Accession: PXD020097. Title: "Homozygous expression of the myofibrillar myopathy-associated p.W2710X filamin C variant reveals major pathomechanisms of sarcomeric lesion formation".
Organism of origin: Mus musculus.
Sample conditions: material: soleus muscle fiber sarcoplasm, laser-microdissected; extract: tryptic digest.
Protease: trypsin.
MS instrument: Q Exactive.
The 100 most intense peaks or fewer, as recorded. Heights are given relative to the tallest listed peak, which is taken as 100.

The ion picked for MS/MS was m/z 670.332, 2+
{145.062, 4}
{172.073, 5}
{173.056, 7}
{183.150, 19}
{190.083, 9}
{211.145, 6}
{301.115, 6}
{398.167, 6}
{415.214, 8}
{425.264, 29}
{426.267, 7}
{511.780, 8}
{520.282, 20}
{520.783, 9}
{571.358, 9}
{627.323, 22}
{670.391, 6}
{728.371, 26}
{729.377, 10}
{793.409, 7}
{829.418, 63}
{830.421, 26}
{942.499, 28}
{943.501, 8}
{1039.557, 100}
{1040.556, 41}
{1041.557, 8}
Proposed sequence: DGQPLTTSDHIR
Posterior probability: 99%
Also possible: none in contention
Modifications: none | Molecular formula: C55H90N18O21 | Theoretical neutral mass: 1338.6528 Da | Cleavages seen: 7 of 11 | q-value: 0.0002 | Protein match: Obscurin (Obscn, A2AAJ9) | Position in protein: 6246-6257 | Stretches of unproven order: D1-G2, S8-D9, H10-R12
Assigned peaks:
425.264 y3
627.323 y5
728.371 y6
829.418 y7
415.214 y7++
942.499 y8
1039.557 y9
520.282 y9++
173.056 b2
301.115 b3
398.167 b4
145.062 a2
183.150 internal PL-CO
211.145 internal PL
426.267 y3 M+1
520.783 y9++ M+1
729.377 y6 M+1
830.421 y7 M+1
943.501 y8 M+1
1040.556 y9 M+1
1041.557 y9 M+2